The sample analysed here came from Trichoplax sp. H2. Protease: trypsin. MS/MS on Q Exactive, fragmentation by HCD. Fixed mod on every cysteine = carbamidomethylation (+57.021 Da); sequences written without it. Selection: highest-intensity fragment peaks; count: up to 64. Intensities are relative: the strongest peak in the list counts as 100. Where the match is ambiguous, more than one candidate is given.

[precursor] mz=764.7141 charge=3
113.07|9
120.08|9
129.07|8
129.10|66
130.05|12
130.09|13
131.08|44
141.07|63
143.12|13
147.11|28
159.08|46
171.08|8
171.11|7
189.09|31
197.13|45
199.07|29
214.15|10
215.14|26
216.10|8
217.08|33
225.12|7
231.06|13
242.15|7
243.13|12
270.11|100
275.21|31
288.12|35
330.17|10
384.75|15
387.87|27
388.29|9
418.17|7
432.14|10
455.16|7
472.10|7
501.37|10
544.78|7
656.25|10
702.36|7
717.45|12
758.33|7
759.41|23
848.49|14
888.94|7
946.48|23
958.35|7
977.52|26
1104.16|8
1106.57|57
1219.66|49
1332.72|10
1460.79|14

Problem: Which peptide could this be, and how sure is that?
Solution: ASELDDNSQLLEEMSELIKK
How sure: high

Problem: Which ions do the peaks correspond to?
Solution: {"y1-H2O": 129.10, "y1-NH3": 130.09, "a2": 131.08, "b2-H2O": 141.07, "y1": 147.11, "b2": 159.08, "int(SE-CO)": 189.09, "int(SE-H2O)": 199.07, "int(QL-CO)": 214.15, "int(EL-CO)": 215.14, "int(SQ)": 216.10, "int(SE)": 217.08, "int(EL-H2O)": 225.12, "int(DD)": 231.06, "int(QL)": 242.15, "int(EL)": 243.13, "b3-H2O": 270.11, "y2": 275.21, "b3": 288.12, "y3": 388.29, "int(DDNS)": 432.14, "y4": 501.37, "y9-H2O 2+": 544.78, "y6": 717.45, "y7": 848.49, "y16 2+": 946.48, "y8": 977.52, "y9": 1106.57, "y10": 1219.66, "y12": 1460.79}